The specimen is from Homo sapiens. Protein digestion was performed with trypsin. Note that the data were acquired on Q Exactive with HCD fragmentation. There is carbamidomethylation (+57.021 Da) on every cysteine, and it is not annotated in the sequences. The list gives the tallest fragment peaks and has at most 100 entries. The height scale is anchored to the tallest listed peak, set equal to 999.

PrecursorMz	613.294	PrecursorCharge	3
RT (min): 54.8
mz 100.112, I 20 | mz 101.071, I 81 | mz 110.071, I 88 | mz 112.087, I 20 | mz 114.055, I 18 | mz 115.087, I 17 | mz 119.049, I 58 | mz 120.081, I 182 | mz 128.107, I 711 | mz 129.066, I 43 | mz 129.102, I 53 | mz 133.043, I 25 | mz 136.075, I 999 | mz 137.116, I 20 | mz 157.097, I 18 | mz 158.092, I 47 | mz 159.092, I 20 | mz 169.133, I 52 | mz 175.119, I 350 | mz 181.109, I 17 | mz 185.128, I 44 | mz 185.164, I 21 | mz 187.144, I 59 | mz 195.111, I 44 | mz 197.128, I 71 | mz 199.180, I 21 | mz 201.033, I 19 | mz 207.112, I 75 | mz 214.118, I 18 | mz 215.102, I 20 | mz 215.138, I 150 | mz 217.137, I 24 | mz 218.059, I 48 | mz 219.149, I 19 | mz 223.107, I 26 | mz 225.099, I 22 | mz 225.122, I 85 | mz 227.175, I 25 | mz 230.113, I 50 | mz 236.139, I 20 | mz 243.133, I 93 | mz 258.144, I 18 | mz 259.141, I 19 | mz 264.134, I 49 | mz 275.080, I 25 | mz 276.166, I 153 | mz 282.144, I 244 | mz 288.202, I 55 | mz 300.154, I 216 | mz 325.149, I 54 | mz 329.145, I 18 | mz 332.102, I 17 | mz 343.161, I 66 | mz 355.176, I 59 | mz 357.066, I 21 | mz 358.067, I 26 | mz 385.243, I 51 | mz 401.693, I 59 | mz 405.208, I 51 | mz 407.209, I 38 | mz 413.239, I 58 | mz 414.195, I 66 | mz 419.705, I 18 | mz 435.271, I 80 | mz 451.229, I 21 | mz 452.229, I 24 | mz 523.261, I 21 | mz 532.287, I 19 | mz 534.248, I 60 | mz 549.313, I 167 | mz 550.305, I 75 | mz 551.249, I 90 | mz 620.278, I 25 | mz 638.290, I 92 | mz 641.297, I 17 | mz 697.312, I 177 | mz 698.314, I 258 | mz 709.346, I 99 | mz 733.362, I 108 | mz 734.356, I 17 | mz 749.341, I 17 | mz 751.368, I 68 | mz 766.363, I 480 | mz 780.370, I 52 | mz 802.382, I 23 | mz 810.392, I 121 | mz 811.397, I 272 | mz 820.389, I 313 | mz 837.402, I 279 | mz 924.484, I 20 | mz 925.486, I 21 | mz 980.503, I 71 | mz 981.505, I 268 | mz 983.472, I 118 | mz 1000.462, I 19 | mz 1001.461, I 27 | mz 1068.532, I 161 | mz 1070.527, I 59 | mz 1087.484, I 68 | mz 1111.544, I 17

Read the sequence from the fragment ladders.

The neutral mass calculated from the precursor m/z 613.294 and charge 3+ is 1836.860 Da.

For the y series, read from the C-terminus and start from water plus a proton (19.018):
y1 175.119: +156.101 = R
y2 288.202: +113.083 = L/I
y3 435.271: +147.069 = F
y4 549.313: +114.042 = N
y5 709.346: +160.033 = C(+57.02)
y6 766.363: +57.017 = G
y7 837.402: +71.039 = A
y8 1000.462: +163.060 = Y
y9 1087.484: +87.022 = S
Beyond the last y ion, up to the whole peptide (MH+): 750.38 = residues not identified by this step

b series, reading in from the N-terminus, initial value a proton (1.007):
b1 114.055: +113.048 = A with the terminal +42.01
b2 215.102: +101.047 = T
b3 343.161: +128.059 = Q
b4 414.195: +71.034 = A
b5 551.249: +137.054 = H
b6 638.290: +87.041 = S
b7 751.368: +113.078 = L/I
b9 1001.461: +250.093 = a gap that fits S + Y (order open)

The match is (ac)-ATQAHSLSYAGCNFLR (calculated mass 1836.858 Da). Caveat: nothing in these steps tells L from I.

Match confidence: very high, 99%
Peak assignments:
  101.071 imm. Q
  110.071 imm. H
  112.087 imm. R-17
  114.055 b1
  120.081 imm. F
  129.066 int(AG)
  133.043 imm. C(cam)
  136.075 imm. Y
  158.092 y1-17
  175.119 y1
  215.102 b2
  218.059 int(GC)
  225.099 int(HS)
  230.113 int(TQ)
  275.080 int(CN)
  288.202 y2
  325.149 b3-18
  332.102 int(GCN)
  343.161 b3
  355.176 y5^2
  414.195 b4
  419.705 b8^2
  435.271 y3
  523.261 a5
  532.287 y4-17
  549.313 y4
  551.249 b5
  620.278 b6-18
  638.290 b6
  709.346 y5
  733.362 b7-18
  734.356 b7-17
  749.341 y6-17
  751.368 b7
  766.363 y6
  820.389 b8-18
  837.402 y7
  983.472 b9-18
  1000.462 y8
  1001.461 b9
  1087.484 y9